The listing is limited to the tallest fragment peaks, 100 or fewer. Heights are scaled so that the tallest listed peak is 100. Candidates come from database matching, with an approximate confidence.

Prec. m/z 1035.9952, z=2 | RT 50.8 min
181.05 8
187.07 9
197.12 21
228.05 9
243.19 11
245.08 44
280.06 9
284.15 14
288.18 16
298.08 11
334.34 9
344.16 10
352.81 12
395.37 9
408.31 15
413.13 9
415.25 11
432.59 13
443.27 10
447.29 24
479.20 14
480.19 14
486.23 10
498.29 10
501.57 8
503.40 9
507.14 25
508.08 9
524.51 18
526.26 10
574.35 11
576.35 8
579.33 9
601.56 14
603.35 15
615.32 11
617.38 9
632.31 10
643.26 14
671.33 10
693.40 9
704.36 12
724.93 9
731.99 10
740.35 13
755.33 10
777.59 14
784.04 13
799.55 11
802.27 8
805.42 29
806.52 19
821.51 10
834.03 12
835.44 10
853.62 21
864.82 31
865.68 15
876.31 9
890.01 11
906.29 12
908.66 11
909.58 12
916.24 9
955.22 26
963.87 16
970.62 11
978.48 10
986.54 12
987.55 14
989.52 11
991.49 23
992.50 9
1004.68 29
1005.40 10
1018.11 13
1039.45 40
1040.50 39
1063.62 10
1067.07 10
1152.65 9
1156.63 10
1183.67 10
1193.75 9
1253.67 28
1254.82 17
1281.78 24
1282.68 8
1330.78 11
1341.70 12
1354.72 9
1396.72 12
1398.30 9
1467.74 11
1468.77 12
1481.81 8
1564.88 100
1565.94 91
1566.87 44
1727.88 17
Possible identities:
* VPM[+15.9949]YPADEIWITDTTFR (99%)
Mods: oxidation on M3
Chemical formula: C95H139N21O29S
Theoretical neutral mass: 2069.9768 Da
Error: -0.5 ppm
Matched intensity: 29%
Cleavages seen: 12 of 16
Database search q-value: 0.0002
Measured neutral mass: 2069.976 Da
Residues whose order the peaks leave open: T12-D13, T14-R17
Annotation:
b2 197.12
b3 344.16
y4 524.51
a5 576.35
y6 740.35
y7 853.62
y14++ 864.82
y16++ 986.54
y8 1039.45
y9 1152.65
y10 1281.78
y10 isotope 1282.68
y11 1396.72
y12 1467.74
y12 isotope 1468.77
y13 1564.88
y13 isotope 1565.94
y14 1727.88

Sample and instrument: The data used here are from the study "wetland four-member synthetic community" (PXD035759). A four-species synthetic wetland community (cellulolytic fermenter, sulfate reducer, hydrogenotrophic and acetoclastic methanogens) was grown on cellulose for 7 days, with or without daily sulfate addition, to study cross-feeding and the response to sulfate intrusion. The sample: organism: Ruminiclostridium cellulolyticum + Desulfovibrio vulgaris + Methanospirillum hungatei + Methanosaeta concilii; strain: H10 + Hildenborough + JF-1 + GP6; material: cells (quad-culture cell pellet); medium: modified VM medium with 10 g/L cellulose. The proteins underwent trypsin digestion. The instrument was LTQ Orbitrap Elite, and the fragmentation method was HCD. Fragment masses are of low resolution, good to about 0.5 m/z.